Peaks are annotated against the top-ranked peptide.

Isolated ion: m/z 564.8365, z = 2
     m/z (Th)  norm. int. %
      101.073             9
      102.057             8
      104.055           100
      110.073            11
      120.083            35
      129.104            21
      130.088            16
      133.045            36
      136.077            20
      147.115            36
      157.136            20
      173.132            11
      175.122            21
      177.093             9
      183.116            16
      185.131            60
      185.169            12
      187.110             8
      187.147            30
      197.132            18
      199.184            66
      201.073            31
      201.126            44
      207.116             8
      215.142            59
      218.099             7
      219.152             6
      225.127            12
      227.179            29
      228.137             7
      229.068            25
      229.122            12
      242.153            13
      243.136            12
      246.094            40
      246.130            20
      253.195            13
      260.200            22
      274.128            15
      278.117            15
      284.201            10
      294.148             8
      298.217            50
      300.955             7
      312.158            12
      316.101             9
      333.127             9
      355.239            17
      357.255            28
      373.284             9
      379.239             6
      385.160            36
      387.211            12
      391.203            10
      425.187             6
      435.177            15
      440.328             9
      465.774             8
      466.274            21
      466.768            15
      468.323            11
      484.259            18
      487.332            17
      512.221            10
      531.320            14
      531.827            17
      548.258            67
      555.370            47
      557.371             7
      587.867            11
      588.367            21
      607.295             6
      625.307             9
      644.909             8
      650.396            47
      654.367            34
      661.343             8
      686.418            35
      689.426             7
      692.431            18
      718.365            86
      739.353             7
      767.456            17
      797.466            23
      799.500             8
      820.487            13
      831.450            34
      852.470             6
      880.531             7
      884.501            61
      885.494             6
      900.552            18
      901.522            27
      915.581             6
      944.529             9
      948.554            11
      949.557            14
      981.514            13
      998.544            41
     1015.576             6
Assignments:
ion	m/z
y1	175.122
y4	548.258
y5	661.343
y6	718.365
y7	831.450
y8	944.529
y9	1015.576
b2	185.131
b3	298.217
b5	468.323
y4-CH4SO	484.259
y6-CH4SO	654.367
y7-CH4SO	767.456
y9-NH3	998.544
a2	157.136
a5	440.328
internal LLG	284.201
internal ALLG	355.239
imm. E	102.057
imm. M	104.055
Sequence: LALLGIPM[+15.9949]ER 99%
Formula: C50H89N13O14S | Explained intensity: 30% | Bond coverage: 7 of 9
Probable co-eluting peptide: MNSFYNILK [z=2] - y1 147.115, b2 246.094, y2 260.200, b3 333.127, y3 373.284, y4 487.332, y5 650.396, y6 797.466, y7 884.501

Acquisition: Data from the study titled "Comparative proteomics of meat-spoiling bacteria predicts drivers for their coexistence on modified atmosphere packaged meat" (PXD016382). The sample: material: bacterial cells; medium: meat simulation medium; time: exponential growth phase. The protein sample was treated with trypsin for digestion. Precursors were fragmented using HCD; instrument: Q Exactive HF-X.